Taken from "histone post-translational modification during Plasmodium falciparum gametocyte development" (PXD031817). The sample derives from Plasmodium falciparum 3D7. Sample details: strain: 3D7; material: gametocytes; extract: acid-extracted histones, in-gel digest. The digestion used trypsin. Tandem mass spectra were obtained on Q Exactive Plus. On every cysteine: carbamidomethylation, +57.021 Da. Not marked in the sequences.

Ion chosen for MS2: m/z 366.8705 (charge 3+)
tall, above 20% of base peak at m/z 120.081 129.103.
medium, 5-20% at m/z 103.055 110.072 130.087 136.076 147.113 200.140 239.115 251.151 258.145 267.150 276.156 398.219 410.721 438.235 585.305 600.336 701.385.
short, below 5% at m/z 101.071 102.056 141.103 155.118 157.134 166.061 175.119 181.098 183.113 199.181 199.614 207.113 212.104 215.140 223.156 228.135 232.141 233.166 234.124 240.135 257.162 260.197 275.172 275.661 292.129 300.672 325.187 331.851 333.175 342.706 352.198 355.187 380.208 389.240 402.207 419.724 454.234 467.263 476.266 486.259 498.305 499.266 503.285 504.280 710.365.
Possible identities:
#1 FLHTPNIEK [high]
Modified residues: none
Molecular formula: C51H79N13O14
Calculated mass: 1097.5869 Da
Precursor mass error: +2.5 ppm
Explained intensity: 76%
Bonds covered: 8 of 8
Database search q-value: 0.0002
Protein: ATP synthase subunit O, mitochondrial, putative (PF3D7_1310000, Q8IEL5)
Protein positions: 118-126
Protein's organism: Plasmodium falciparum
Observed mass: 1097.590 Da
Residues the ladder does not order: none
Ions assigned: 102.056 (imm. E) | 110.072 (imm. H) | 120.081 (imm. F) | 129.103 (y1-H2O) | 130.087 (y1-NH3) | 147.113 (y1) | 199.614 (b3²⁺) | 200.140 (internal-NI-CO) | 212.104 (internal-PN) | 223.156 (internal-LH-CO) | 228.135 (internal-NI) | 233.166 (a2) | 239.115 (internal-HT) | 251.151 (internal-LH) | 258.145 (y2-H2O) | 276.156 (y2) | 300.672 (y5²⁺) | 325.187 (internal-PNI) | 352.198 (internal-LHT) | 380.208 (b3-H2O) | 389.240 (y3) | 398.219 (b3) | 410.721 (y7-H2O²⁺) | 419.724 (y7²⁺) | 454.234 (internal-PNIE) | 467.263 (y8-H2O²⁺) | 476.266 (y8²⁺) | 486.259 (y4-NH3) | 499.266 (b4) | 503.285 (y4) | 600.336 (y5) | 701.385 (y6) | 710.365 (b6)